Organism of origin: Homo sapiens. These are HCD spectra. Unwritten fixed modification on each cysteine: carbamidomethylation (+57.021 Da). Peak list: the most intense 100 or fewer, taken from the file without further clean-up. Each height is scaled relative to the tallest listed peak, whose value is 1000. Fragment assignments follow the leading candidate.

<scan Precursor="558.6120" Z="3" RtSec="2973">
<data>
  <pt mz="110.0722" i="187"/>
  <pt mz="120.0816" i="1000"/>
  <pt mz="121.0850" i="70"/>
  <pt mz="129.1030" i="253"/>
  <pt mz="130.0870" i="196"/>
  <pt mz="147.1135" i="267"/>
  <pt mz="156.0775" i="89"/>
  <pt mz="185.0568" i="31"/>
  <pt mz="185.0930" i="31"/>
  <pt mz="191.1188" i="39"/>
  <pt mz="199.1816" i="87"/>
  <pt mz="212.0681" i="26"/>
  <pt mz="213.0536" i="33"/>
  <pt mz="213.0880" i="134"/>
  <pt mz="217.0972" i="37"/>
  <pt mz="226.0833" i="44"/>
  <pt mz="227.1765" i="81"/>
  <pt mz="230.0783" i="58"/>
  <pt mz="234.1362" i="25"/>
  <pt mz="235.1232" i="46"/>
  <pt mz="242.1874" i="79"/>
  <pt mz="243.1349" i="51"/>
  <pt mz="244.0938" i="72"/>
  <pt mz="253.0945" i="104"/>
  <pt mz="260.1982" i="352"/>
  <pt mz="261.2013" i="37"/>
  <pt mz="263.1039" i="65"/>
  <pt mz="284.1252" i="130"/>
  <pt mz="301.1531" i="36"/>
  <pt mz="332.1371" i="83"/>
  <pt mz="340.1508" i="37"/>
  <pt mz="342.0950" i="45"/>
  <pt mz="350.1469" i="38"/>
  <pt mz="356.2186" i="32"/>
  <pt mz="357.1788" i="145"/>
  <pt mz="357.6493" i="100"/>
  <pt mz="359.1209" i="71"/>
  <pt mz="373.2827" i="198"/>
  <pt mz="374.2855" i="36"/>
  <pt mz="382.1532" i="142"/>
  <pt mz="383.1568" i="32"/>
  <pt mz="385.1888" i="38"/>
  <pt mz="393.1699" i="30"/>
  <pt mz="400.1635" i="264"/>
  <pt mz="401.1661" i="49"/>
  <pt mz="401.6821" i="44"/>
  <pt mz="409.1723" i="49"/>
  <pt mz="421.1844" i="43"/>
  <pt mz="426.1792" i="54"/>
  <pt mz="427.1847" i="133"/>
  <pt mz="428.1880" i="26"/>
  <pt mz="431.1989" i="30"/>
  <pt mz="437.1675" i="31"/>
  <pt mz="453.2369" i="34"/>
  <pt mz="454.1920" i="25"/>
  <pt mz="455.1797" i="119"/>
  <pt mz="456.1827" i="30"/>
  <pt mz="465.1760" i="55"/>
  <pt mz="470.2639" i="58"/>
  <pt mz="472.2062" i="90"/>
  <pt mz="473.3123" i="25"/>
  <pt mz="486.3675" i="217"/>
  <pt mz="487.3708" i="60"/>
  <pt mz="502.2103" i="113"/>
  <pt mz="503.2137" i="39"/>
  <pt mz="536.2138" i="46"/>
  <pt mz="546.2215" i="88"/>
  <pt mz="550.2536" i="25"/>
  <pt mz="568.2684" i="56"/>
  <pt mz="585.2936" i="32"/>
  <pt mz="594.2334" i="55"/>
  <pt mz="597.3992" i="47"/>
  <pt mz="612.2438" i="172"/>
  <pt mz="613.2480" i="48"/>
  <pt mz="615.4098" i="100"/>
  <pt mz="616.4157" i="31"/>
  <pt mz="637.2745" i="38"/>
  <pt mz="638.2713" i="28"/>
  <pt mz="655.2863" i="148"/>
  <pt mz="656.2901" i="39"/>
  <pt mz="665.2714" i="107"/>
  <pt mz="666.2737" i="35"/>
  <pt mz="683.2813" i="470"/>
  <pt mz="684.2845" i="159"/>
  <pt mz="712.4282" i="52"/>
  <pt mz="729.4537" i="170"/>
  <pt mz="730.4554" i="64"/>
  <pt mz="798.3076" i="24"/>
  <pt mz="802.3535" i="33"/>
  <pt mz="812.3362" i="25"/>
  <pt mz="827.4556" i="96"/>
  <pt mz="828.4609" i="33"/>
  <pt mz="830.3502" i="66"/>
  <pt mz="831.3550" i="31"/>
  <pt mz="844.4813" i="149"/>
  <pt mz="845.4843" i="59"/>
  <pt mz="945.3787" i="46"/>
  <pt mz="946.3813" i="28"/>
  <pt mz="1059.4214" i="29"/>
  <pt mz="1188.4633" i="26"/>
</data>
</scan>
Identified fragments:
110.0722 → immonium H
120.0816 → immonium F
121.0850 → immonium F+i
129.1030 → y1-18
130.0870 → y1-17
147.1135 → y1
185.0930 → int. PD-28
199.1816 → int. LI-28
213.0880 → int. PD
226.0833 → int. NE-18
227.1765 → int. LI
230.0783 → int. DN
242.1874 → y2-18
243.1349 → int. EL
244.0938 → int. NE
253.0945 → int. DH
260.1982 → y2
261.2013 → y2+i
263.1039 → b2
284.1252 → int. PDA
350.1469 → int. DHP
356.2186 → int. ELI
357.1788 → int. NEL
359.1209 → int. DNE
373.2827 → y3
374.2855 → y3+i
382.1532 → b3-18
383.1568 → b3-18+i
400.1635 → b3
401.1661 → b3+i
421.1844 → int. HPDA
465.1760 → int. DHPD
470.2639 → int. NELI
472.2062 → int. DNEL
486.3675 → y4
487.3708 → y4+i
546.2215 → int. PDAFD
594.2334 → b5-18
597.3992 → y5-18
612.2438 → b5
613.2480 → b5+i
615.4098 → y5
616.4157 → y5+i
655.2863 → a6
656.2901 → a6+i
665.2714 → b6-18
666.2737 → b6-18+i
683.2813 → b6
684.2845 → b6+i
712.4282 → y6-17
729.4537 → y6
730.4554 → y6+i
802.3535 → a7
812.3362 → b7-18
827.4556 → y7-17
828.4609 → y7-17+i
830.3502 → b7
831.3550 → b7+i
844.4813 → y7
845.4843 → y7+i
945.3787 → b8
946.3813 → b8+i
1059.4214 → b9
1188.4633 → b10
Possible peptides:
1) FDHPDAFDNELILK [99%]
Theoretical neutral mass: 1672.8097 Da
Bond coverage: 11 of 13
Taxon: Homo sapiens
Neutral mass: 1672.814 Da